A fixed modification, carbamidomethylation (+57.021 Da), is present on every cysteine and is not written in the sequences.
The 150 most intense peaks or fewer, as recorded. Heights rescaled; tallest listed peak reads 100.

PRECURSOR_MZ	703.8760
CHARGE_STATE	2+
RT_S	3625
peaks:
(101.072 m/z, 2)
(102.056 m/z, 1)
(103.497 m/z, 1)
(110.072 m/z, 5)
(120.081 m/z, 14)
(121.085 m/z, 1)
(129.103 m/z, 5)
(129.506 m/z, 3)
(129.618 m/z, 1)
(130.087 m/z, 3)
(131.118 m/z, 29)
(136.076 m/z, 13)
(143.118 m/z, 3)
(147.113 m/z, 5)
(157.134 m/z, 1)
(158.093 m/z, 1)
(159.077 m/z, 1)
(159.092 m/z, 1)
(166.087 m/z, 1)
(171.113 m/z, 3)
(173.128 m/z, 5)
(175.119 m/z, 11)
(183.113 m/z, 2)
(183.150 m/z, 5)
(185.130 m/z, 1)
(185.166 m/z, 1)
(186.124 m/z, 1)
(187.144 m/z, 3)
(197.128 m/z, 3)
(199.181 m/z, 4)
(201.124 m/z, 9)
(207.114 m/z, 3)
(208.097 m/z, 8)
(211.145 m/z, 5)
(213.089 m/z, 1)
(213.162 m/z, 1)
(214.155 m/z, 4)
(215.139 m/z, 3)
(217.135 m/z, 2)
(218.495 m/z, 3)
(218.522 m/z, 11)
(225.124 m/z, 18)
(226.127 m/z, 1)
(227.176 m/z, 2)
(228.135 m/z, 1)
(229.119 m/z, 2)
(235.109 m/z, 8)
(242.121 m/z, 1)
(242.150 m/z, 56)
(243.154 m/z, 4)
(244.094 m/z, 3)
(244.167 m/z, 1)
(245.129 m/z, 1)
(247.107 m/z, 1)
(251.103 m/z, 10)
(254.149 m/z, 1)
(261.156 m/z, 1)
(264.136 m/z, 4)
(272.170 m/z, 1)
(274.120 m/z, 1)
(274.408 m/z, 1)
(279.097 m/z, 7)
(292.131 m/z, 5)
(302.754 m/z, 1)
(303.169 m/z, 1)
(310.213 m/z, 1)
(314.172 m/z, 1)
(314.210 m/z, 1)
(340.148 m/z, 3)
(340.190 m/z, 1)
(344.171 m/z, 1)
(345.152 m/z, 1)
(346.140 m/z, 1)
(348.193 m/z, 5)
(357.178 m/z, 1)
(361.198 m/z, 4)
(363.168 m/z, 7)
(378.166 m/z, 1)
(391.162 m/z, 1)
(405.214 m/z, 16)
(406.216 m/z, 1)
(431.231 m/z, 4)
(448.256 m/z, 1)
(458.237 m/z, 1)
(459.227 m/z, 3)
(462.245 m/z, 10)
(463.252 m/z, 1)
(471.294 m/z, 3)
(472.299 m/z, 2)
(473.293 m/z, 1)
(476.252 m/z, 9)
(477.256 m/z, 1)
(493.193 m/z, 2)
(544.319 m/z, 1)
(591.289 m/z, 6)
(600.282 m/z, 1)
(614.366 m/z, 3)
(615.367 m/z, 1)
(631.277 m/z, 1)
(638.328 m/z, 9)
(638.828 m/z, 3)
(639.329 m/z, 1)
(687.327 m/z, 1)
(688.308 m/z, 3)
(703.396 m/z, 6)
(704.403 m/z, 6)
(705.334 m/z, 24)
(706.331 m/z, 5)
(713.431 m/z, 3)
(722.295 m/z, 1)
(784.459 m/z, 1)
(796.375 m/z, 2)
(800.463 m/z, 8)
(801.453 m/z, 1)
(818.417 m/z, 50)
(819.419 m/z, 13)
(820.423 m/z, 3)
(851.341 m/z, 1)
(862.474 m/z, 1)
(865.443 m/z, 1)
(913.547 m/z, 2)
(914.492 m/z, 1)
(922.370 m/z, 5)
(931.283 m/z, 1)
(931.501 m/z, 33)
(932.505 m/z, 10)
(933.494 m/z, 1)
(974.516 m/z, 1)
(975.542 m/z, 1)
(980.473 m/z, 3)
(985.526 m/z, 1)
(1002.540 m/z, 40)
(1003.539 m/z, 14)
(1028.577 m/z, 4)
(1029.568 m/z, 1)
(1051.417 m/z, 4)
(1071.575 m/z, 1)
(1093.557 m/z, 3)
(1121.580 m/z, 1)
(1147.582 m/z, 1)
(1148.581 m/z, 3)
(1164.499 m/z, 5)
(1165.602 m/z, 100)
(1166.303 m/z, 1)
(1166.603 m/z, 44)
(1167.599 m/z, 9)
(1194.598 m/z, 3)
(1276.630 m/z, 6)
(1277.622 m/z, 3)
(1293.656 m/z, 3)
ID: IQYAILNETWR
Est. probability: 99%
Monoisotopic mass: 1405.7354 Da
Bond coverage: 9 of 10
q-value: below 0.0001
Protein match: L-gulonate 3-dehydrogenase (Had1, Q9VXI1)
Position in protein: 197-207
Protein's organism: Drosophila melanogaster
Measured neutral mass: 1405.737 Da
Order not fixed by the main ion series: L6-N7
Marked peaks:
y9	1165.602
b2	242.150
y6	818.417
y9 iso1	1166.603
y8	1002.540
y7	931.501
b2-NH3	225.124
b3	405.214
y8 iso1	1003.539
y6 iso1	819.419
immonium Y	136.076
y1	175.119
y3	462.245
y7 iso1	932.505
b4	476.252
y9 iso2	1167.599
y10-H2O 2+	638.328
internal YA	235.109
internal QYA	363.168
y10-NH3	1276.630
y4	591.289
internal YAI	348.193
internal QY	292.131
a2	214.155
internal QY-CO	264.136
y2	361.198
internal IL-CO	199.181
b2 iso1	243.154
b4-NH3	459.227
y9-NH3	1148.581
y10	1293.656
y10-H2O 2+ iso1	638.828
y6 iso2	820.423
internal YA-CO	207.114
y5-NH3	688.308
internal NE	244.094
y10-NH3 iso1	1277.622
immonium Q	101.072
internal IL	227.176
immonium E	102.056
y2-NH3	344.171
y9-H2O	1147.582
y3 iso1	463.252
internal AI-CO	157.134
internal LN	228.135
internal AI	185.130
a4	448.256
y1-NH3	158.093
b4-H2O	458.237
b4 iso1	477.256
y5-H2O	687.327
b3 iso1	406.216
b2-NH3 iso1	226.127
internal LNE	357.178
immonium W	159.092
y10-H2O 2+ iso2	639.329

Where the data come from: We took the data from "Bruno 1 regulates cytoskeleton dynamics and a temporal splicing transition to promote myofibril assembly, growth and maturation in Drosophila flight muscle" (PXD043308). Sample source (organism): Drosophila melanogaster. Experimental condition: material: flight muscle. For digestion, trypsin was used. MS/MS on Q Exactive HF, fragmentation by HCD.